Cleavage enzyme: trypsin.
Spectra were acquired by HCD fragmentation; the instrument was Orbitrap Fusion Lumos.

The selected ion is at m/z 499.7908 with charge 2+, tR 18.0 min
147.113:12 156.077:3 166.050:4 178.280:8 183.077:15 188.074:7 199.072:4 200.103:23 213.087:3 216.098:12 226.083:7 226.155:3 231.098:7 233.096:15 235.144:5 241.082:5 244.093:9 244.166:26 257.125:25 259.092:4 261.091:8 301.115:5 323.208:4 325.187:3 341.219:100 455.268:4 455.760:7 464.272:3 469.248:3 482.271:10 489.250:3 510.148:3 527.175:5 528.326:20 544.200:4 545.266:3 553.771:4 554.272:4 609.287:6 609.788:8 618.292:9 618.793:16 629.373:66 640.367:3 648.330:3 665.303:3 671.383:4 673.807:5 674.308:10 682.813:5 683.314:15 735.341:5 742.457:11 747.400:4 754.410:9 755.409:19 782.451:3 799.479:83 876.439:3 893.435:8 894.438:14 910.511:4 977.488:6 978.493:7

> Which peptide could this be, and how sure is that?
#1 AQGITGARPK, probability 99%

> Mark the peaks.
147.113 y1 | 183.077 b2-NH3 | 200.103 b2 | 226.155 y2-H2O | 244.166 y2 | 257.125 b3 | 455.268 y9-H2O++ | 455.760 y9-NH3++ | 464.272 y9++ | 528.326 y5 | 629.373 y6 | 742.457 y7 | 755.409 b8 | 782.451 y8-NH3 | 799.479 y8 | 910.511 y9-NH3